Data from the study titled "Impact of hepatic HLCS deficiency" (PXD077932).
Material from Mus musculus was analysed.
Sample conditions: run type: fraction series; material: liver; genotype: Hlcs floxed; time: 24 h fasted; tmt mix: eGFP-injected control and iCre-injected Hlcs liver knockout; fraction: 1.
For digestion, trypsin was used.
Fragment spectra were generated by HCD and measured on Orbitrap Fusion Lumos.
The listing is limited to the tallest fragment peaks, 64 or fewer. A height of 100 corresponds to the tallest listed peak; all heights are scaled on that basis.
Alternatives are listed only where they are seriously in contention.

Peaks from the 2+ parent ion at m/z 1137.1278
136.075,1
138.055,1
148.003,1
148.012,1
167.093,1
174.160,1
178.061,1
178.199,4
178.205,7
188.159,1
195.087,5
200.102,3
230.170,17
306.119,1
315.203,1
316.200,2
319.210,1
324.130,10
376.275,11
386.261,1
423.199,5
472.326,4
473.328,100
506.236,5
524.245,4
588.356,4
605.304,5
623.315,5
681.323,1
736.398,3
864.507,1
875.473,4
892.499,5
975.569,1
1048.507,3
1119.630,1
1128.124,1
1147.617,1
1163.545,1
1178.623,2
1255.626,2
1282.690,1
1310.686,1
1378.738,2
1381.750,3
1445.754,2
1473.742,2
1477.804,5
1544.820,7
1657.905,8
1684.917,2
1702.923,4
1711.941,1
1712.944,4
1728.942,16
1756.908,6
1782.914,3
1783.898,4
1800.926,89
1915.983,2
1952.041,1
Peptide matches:
1. GHEVTVLRPSAYYVLDPK(+229.16) - 99%
Mods: a TMT 6/10/11-plex tag on K18; Formula: C102[13C]4H166N25[15N]O29; Calculated mass: 2272.2419 Da; Share of listed intensity explained: 75%; Cleavages seen: 13 of 17; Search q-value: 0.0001
Identified fragments: 136.075 [immonium Y], 167.093 [a2], 195.087 [b2], 230.170 [whole tag], 306.119 [b3-H2O], 324.130 [b3], 376.275 [y1], 423.199 [b4], 473.328 [y2], 506.236 [b5-H2O], 524.245 [b5], 588.356 [y3], 605.304 [b6-H2O], 623.315 [b6], 681.323 [internal PSAYYV], 736.398 [b7], 864.507 [a8], 875.473 [b8-NH3], 892.499 [b8], 975.569 [y15++], 1119.630 [a11], 1128.124 [parent-H2O++], 1147.617 [b11], 1282.690 [a12], 1310.686 [b12], 1381.750 [y10], 1445.754 [a13], 1473.742 [b13], 1782.914 [b16-H2O], 1783.898 [b16-NH3], 1800.926 [b16]